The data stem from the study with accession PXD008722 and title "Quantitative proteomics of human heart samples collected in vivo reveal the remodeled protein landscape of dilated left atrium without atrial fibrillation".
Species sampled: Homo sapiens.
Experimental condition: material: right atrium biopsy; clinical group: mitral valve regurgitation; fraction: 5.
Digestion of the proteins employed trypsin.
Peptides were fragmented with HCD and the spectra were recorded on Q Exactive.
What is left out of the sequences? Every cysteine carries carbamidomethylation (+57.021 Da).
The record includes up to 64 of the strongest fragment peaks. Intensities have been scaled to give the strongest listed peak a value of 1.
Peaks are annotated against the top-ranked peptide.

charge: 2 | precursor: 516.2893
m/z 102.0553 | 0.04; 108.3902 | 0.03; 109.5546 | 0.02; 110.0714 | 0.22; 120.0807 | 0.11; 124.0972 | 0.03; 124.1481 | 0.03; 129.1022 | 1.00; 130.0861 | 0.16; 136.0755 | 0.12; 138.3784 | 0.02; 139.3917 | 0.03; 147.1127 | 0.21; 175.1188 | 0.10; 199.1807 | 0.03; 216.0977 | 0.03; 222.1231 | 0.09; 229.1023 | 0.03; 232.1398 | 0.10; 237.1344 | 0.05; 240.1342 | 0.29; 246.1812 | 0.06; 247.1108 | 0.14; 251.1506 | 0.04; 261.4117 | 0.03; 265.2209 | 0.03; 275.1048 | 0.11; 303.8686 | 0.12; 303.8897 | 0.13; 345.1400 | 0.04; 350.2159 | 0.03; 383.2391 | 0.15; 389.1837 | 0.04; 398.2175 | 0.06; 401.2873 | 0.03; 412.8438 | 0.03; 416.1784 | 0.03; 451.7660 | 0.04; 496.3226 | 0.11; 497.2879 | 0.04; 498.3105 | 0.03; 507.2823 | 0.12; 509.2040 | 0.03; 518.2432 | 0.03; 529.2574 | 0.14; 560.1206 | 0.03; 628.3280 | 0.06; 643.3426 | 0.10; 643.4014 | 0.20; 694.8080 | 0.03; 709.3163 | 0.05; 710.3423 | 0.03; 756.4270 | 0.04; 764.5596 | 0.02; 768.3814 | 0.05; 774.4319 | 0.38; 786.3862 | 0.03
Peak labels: 147.1127: y1; 246.1812: y2; 383.2391: y3; 496.3226: y4; 774.4319: y6; 451.7660: y7²⁺; 389.1837: b3; 129.1022: y1-H2O; 130.0861: y1-NH3; 240.1342: b2-H2O; 518.2432: b4-H2O; 768.3814: b6-H2O; 102.0553: a1; 507.2823: precursor-H2O²⁺; 237.1344: internal HV; 251.1506: internal LH; 350.2159: internal LHV; 398.2175: internal FLH; 497.2879: internal FLHV; 529.2574: internal MFLH; 110.0714: immonium H; 120.0807: immonium F
Peptide call: EKMFLHVK (prob. 99%)
Elemental formula: C48H78N12O11S | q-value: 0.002 | Residues whose order the peaks leave open: none